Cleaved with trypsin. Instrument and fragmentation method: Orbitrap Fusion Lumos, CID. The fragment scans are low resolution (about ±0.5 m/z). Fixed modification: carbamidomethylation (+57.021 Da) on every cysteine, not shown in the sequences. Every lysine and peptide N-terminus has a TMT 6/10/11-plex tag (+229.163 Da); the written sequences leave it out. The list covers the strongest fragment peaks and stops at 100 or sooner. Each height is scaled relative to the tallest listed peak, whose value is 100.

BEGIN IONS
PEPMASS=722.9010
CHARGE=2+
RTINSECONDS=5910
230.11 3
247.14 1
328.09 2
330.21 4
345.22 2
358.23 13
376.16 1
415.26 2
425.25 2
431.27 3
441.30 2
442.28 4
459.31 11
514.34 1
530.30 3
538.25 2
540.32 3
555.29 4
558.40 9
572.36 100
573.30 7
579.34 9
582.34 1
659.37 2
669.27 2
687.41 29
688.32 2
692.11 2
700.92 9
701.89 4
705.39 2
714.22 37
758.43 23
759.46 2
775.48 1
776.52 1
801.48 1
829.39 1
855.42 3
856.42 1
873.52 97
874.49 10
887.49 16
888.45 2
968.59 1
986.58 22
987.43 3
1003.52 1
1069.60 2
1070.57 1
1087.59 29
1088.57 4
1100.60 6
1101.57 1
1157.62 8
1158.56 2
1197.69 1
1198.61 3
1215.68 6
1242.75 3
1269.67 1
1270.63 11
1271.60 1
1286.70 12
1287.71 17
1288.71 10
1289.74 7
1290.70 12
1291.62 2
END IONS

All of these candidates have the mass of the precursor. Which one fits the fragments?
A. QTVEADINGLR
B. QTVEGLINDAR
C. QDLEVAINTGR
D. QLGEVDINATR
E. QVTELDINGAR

Candidate A, QTVEADINGLR. Matches (b and y ions) = 14 for A, 10 for B, 3 for C, 5 for D and 8 for E.

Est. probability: 0.99
Assignments:
- 330.21: a1
- 345.22: y3
- 358.23: b1
- 431.27: a2
- 459.31: y4 or b2
- 530.30: a3
- 540.32: b3-H2O
- 555.29: y5-NH3
- 558.40: b3
- 572.36: y5
- 573.30: y5 isotope
- 659.37: a4
- 687.41: y6 or b4
- 714.22: precursor-H2O 2+
- 758.43: y7 or b5
- 855.42: b6-H2O
- 873.52: b6
- 874.49: b6 isotope
- 887.49: y8
- 888.45: y8 isotope
- 986.58: y9 or b7
- 1087.59: y10
- 1088.57: y10 isotope
- 1100.60: b8
- 1101.57: b8 isotope
- 1157.62: b9
- 1158.56: b9 isotope
- 1242.75: a10
- 1270.63: b10
- 1271.60: b10 isotope